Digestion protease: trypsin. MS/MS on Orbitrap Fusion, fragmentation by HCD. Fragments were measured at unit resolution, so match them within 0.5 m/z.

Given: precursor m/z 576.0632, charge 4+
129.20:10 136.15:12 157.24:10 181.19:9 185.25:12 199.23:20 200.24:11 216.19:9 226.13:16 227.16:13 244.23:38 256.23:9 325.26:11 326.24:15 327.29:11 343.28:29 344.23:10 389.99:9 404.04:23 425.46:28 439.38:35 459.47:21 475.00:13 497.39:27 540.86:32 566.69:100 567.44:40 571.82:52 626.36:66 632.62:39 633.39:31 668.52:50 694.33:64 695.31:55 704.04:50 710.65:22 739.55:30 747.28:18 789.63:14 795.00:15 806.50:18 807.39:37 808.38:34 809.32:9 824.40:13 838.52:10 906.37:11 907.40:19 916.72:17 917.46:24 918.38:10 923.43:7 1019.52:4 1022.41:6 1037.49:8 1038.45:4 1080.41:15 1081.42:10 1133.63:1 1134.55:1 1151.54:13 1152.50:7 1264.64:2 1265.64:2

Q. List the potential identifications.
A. RIINEPTAAALAYGLDKGTGNR
Match confidence: 99%

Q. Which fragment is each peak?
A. 747.28 = y7+; 917.46 = y9+; 459.47 = y9++; 1080.41 = y10+; 540.86 = y10++; 1151.54 = y11+; 1264.64 = y12+; 668.52 = y13++; 704.04 = y14++; 739.55 = y15++; 838.52 = y17++; 497.39 = b4+; 626.36 = b5+; 824.40 = b7+; 1037.49 = b10+; 806.50 = b7-H2O+; 807.39 = b7-NH3+; 1019.52 = b10-H2O+; 129.20 = a1+; 632.62 = y6+ or y12++; 571.82 = p-H2O++++; 136.15 = imm Y; 918.38 = y9+ 13C; 1038.45 = b10+ 13C; 1081.42 = y10+ 13C; 1152.50 = y11+ 13C; 1265.64 = y12+ 13C

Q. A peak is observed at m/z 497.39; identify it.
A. The peak at m/z 497.39 is b4+: the first 4 residues (RIIN), charge 1+.

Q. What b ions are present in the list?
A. b4, b5, b7 and b10.